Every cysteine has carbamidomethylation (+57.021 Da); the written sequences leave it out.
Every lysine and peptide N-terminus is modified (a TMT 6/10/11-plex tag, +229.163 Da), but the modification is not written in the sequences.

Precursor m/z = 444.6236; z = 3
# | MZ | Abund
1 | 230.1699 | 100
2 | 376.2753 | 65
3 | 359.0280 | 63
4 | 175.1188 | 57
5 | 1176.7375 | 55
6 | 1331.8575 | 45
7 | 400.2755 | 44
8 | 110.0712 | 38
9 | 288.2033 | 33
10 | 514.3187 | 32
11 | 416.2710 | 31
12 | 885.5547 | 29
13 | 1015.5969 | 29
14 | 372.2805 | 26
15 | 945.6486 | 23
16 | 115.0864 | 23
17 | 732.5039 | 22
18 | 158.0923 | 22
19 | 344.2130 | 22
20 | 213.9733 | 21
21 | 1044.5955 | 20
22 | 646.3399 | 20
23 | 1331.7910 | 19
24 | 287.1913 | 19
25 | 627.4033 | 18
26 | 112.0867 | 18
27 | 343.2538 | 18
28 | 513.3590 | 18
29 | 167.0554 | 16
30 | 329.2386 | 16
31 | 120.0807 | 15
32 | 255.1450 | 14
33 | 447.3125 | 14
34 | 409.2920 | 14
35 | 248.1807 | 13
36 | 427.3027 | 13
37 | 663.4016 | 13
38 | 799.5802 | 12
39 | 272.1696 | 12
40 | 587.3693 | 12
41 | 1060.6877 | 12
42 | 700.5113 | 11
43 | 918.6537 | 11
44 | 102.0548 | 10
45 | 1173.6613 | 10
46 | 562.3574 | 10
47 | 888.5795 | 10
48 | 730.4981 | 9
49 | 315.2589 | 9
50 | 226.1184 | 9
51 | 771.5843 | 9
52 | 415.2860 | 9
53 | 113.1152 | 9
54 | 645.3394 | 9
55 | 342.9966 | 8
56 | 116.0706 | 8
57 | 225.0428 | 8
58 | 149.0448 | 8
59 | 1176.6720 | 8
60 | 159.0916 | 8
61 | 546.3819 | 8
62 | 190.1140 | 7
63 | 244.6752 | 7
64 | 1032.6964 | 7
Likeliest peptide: LKVFNPR
Match probability: 0.90
Other possibilities: nothing close
Molecular formula: C57[13C]8H108N14[15N]2O13 | Monoisotopic mass: 1330.8491 Da | Bonds covered: 5 of 6 | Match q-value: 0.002 | Stretches of unproven order: F4-N5
Fragment ions:
mz,ion
112.0867,imm. R-NH3
120.0807,imm. F
158.0923,y_1-NH3
175.1188,y_1
230.1699,cleaved tag
255.1450,y_2-NH3
272.1696,y_2
315.2589,a_1
343.2538,b_1
700.5113,b_2
771.5843,a_3
799.5802,b_3
1032.6964,a_5
1060.6877,b_5
1331.8575,parent

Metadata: The biological source of the sample is Homo sapiens. The sample: material: esophageal biopsy; multiplexed: Barrett's esophagus, paired adjacent normal and non-Barrett's control biopsies. Proteins were subjected to digestion with trypsin. Instrument: Q Exactive HF-X. Fragment m/z values are singly charged equivalents where a charge could be assigned, and as recorded otherwise.